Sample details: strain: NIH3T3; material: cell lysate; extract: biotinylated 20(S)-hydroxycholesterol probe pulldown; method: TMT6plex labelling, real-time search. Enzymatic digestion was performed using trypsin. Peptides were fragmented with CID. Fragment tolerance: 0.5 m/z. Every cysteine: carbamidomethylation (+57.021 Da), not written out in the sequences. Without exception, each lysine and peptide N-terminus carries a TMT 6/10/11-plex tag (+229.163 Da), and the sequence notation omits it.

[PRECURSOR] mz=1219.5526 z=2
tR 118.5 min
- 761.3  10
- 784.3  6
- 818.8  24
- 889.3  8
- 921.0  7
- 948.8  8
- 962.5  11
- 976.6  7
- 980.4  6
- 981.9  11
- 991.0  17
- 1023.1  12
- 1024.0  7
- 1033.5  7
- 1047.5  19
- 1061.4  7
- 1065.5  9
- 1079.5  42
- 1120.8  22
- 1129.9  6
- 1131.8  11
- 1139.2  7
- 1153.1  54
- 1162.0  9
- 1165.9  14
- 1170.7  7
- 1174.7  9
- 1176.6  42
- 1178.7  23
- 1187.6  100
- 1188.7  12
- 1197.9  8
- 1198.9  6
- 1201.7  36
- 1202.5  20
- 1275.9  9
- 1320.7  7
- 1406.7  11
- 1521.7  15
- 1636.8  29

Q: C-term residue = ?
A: Aspartate, written D.

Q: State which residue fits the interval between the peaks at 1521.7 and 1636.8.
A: The difference is 115.1, which corresponds to aspartate (D), residue mass 115.0.

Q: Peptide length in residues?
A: 17 residues long.

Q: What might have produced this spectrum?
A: KEESEESEDDM(ox)GFGLFD [0.99]

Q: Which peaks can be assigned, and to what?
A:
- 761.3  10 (?)
- 784.3  6 (y7-H2O)
- 818.8  24 (b10^2)
- 889.3  8 (?)
- 921.0  7 (b12^2)
- 948.8  8 (?)
- 962.5  11 (?)
- 976.6  7 (?)
- 980.4  6 (?)
- 981.9  11 (?)
- 991.0  17 (?)
- 1023.1  12 (b14^2)
- 1024.0  7 (?)
- 1033.5  7 (a5)
- 1047.5  19 (?)
- 1061.4  7 (b5)
- 1065.5  9 (?)
- 1079.5  42 (b15^2)
- 1120.8  22 (?)
- 1129.9  6 (?)
- 1131.8  11 (?)
- 1139.2  7 (?)
- 1153.1  54 (b16^2)
- 1162.0  9 (?)
- 1165.9  14 (?)
- 1170.7  7 (?)
- 1174.7  9 (?)
- 1176.6  42 (?)
- 1178.7  23 (?)
- 1187.6  100 (?)
- 1188.7  12 (?)
- 1197.9  8 (?)
- 1198.9  6 (?)
- 1201.7  36 (?)
- 1202.5  20 (?)
- 1275.9  9 (?)
- 1320.7  7 (?)
- 1406.7  11 (b8)
- 1521.7  15 (b9)
- 1636.8  29 (b10)